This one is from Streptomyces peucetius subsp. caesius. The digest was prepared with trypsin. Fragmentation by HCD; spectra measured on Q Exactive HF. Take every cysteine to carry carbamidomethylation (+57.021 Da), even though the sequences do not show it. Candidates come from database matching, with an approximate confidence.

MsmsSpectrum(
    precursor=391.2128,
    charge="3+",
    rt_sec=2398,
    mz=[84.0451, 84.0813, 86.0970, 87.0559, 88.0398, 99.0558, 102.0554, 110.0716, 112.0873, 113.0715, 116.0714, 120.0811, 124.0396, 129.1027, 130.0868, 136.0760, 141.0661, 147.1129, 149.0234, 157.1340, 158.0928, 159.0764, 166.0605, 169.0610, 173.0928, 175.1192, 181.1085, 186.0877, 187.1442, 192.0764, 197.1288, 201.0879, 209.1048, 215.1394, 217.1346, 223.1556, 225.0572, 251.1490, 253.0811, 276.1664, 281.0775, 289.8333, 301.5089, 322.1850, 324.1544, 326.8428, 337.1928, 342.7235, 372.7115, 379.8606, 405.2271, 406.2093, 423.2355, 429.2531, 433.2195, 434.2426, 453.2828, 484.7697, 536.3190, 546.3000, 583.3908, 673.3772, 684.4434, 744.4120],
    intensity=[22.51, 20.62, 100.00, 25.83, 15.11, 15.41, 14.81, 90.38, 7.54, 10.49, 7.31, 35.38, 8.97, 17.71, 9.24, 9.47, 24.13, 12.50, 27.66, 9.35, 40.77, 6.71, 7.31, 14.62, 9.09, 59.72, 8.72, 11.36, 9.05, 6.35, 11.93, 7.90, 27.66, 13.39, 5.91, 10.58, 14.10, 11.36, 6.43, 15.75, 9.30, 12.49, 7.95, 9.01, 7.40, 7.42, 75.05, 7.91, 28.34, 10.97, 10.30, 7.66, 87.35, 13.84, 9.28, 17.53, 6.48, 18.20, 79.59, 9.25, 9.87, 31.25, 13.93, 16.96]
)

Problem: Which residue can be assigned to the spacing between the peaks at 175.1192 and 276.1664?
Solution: Gap of 101.0472 observed, consistent with residue mass 101.0477 for threonine (T).

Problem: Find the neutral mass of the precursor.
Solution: Applying (m/z − 1.00728) × 3 yields 1170.617 Da.

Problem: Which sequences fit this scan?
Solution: NAELAHIFTR
Certainty: 99%

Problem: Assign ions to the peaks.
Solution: E-H2O immonium (84.0451); L/I immonium (86.0970); a1 (87.0559); E immonium (102.0554); H immonium (110.0716); R-NH3 immonium (112.0873); F immonium (120.0811); a2 (158.0928); b2-NH3 (169.0610); AE-CO internal (173.0928); y1 (175.1192); AH-CO internal (181.1085); b2 (186.0877); AE internal (201.0879); AH internal (209.1048); HI-CO internal (223.1556); HI internal (251.1490); y2 (276.1664); LAH internal (322.1850); y5²⁺ (337.1928); y6²⁺ (372.7115); y3-H2O (405.2271); y3-NH3 (406.2093); y3 (423.2355); y7²⁺ (429.2531); y8-H2O²⁺ (484.7697); y4 (536.3190); y5 (673.3772); y6 (744.4120)

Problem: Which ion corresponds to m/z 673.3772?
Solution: The peak at m/z 673.3772 comes from y5, that is, the last 5 residues (HIFTR), charge 1+.

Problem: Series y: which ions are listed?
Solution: y1, y2, y3, y4, y5, y6 and y7.

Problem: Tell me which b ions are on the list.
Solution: b2.

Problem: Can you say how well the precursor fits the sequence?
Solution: Error in ppm: +1.7 (calculated m/z 391.2121).